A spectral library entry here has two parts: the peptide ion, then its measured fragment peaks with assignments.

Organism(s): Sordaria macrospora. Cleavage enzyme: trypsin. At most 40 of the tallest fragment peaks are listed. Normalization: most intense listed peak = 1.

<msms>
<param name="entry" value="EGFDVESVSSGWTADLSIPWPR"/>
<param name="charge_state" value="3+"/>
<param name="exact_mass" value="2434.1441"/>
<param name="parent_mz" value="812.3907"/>
<x>173.092 175.119 185.128 187.071 226.117 229.118 242.150 249.159 255.144 272.171 288.121 298.139 301.809 431.153 449.165 458.250 485.308 502.231 530.223 549.235 555.304 617.252 618.264 659.273 668.383 716.312 755.417 818.354 824.483 845.371 863.387 868.503 933.383 983.535 985.527 1012.452 1054.565 1155.605 1157.621 1235.512</x>
<abundance>0.02 0.06 0.03 0.02 0.02 0.03 0.02 0.03 0.09 0.17 0.03 0.05 0.07 0.12 0.02 0.02 0.08 0.07 0.06 0.02 1.00 0.02 0.03 0.02 0.11 0.03 0.33 0.02 0.11 0.03 0.03 0.16 0.02 0.21 0.09 0.05 0.21 0.10 0.09 0.02</abundance>
<annotation>"internal TA" "y1" "" "b2" "" "internal VE" "" "" "y2-NH3" "y2" "internal TAD" "" "" "b4-H2O" "b4" "y3" "" "" "b5-H2O" "" "y4" "" "" "b6-H2O" "y5" "" "y6" "" "" "b8-H2O" "" "y7" "" "y8" "" "" "y9" "y10" "" ""</annotation>
</msms>
Confidence: 0.99

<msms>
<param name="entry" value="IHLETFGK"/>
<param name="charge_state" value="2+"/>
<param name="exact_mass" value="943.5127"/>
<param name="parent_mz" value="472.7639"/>
<x>72.081 84.081 86.097 101.071 110.072 120.081 129.066 129.102 130.086 136.076 143.118 147.112 166.061 175.119 178.134 186.123 196.428 204.134 223.155 234.123 243.133 244.165 251.150 326.170 344.180 351.202 364.234 416.221 452.248 455.241 481.240 484.320 563.279 581.291 594.320 676.371 685.326 694.377 703.339 831.431</x>
<abundance>0.04 0.15 0.25 0.03 0.25 0.10 0.03 0.29 0.08 0.04 0.03 0.12 0.40 0.02 0.04 0.07 0.02 0.19 0.21 0.25 0.05 0.02 0.59 0.03 0.06 0.12 0.09 1.00 0.16 0.03 0.02 0.02 0.05 0.20 0.02 0.02 0.05 0.59 0.02 0.06</abundance>
<annotation>"" "K-NH3 immonium" "L/I immonium" "" "H immonium" "F immonium" "" "y1-H2O" "y1-NH3" "" "" "y1" "" "" "" "y2-H2O" "" "y2" "a2" "" "internal LE" "" "b2" "internal LET-H2O" "internal LET" "y3" "b3" "y7^2" "y4" "" "internal HLET" "" "y5-H2O" "y5" "b5" "y6-H2O" "" "y6" "" "y7"</annotation>
</msms>
Confidence: 0.99

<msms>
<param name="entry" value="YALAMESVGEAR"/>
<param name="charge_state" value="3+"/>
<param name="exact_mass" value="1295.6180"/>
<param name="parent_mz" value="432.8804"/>
<x>98.982 102.055 104.053 120.081 136.076 157.133 159.113 175.091 175.119 185.128 187.072 187.107 203.084 204.134 207.112 208.953 210.950 229.131 235.108 246.156 256.165 261.091 305.182 315.176 348.191 375.201 391.234 415.196 417.213 419.229 437.184 452.248 474.270 488.249 531.289 550.269 618.320 680.362 729.348 747.363</x>
<abundance>0.24 0.29 0.22 0.07 0.53 0.75 0.25 0.09 0.31 0.30 0.13 0.08 0.10 0.09 0.26 0.08 0.13 0.16 0.33 1.00 0.13 0.07 0.16 0.11 0.35 0.13 0.08 0.08 0.11 0.32 0.08 0.14 0.07 0.13 0.39 0.07 0.56 0.57 0.12 0.09</abundance>
<annotation>"" "E immonium" "M immonium" "" "Y immonium" "internal AL-CO" "internal SV-CO" "internal AM-CO" "y1" "internal AL" "internal GE" "internal SV" "internal AM" "" "a2" "" "" "y2-NH3" "b2" "y2" "internal ALA" "internal ME" "" "" "b3" "y3" "a4" "y4-NH3" "" "b4" "" "" "" "" "y5" "b5" "y6" "" "y7-H2O" "y7"</annotation>
</msms>
Confidence: 0.98